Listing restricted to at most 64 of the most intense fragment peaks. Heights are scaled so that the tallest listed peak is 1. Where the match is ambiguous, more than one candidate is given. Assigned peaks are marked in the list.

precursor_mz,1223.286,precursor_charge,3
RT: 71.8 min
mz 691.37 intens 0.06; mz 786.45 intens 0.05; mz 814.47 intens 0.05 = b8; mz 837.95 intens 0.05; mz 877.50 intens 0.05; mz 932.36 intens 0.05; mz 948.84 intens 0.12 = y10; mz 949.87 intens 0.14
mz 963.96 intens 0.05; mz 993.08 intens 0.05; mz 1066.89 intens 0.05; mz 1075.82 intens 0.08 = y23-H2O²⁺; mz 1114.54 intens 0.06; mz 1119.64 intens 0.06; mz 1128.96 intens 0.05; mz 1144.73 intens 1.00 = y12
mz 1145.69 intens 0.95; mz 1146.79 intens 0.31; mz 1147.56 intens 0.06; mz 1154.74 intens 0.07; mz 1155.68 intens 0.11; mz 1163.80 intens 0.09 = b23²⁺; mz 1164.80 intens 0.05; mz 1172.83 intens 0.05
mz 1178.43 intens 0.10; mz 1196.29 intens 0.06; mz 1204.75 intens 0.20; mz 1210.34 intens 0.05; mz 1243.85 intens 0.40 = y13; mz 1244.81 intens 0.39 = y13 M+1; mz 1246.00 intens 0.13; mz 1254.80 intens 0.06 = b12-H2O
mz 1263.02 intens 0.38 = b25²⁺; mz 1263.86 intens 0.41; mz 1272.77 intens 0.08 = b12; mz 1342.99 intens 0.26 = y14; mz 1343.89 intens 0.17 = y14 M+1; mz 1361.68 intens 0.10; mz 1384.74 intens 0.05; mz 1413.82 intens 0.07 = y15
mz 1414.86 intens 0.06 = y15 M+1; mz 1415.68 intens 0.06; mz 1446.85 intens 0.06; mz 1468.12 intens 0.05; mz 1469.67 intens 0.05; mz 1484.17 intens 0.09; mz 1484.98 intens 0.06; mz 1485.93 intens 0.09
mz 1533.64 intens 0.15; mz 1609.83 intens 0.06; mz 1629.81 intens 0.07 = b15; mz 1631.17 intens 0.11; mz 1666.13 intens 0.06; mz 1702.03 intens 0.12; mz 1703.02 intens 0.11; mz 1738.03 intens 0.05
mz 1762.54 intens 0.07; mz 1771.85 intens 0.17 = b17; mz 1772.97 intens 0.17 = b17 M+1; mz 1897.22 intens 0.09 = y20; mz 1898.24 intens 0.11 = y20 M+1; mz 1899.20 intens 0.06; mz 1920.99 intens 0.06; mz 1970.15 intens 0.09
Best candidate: AGEAKEEVVEETVEEAAPVSEAAVVPVSTGVAGETVK, 0.90
Calculated mass: 3666.8364 Da; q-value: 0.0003; Protein: D-proline reductase proprotein prdA (prdA, Q17ZY9); Residues: 85-121; Measured neutral mass: 3666.836 Da

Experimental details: The sample analysed here came from Clostridioides difficile 630. The study establishes 15N metabolic labeling for relative protein quantification in Clostridioides difficile 630Δerm. Cytosolic proteomes of cells grown in complex medium (BHI) and two minimal media (CDMM, CDCM), harvested in late exponential and early stationary phase in biological triplicates, were spiked with a 15N-labelled heavy standard and compared with label-free quantification (NSAF, LFQ). Cytosolic protein from sonicated cells, 14N sample mixed 1:1 with 15N heavy standard, SDS-PAGE with 10 gel slices, in-gel trypsin digestion, iRT peptides; nanoLC C18 80 min gradient, LTQ Orbitrap Velos Pro, top-20 DDA. The sample: strain: 630Δerm; material: cells; extract: cytosolic protein fraction; medium: brain heart infusion (BHI) complex medium; time: late exponential phase; internal standard: 15N-labelled cells grown on 15N-CDCM. Digestion of the proteins employed trypsin. Instrument: LTQ Orbitrap Velos, CID. Fragment masses are of low resolution, good to about 0.5 m/z.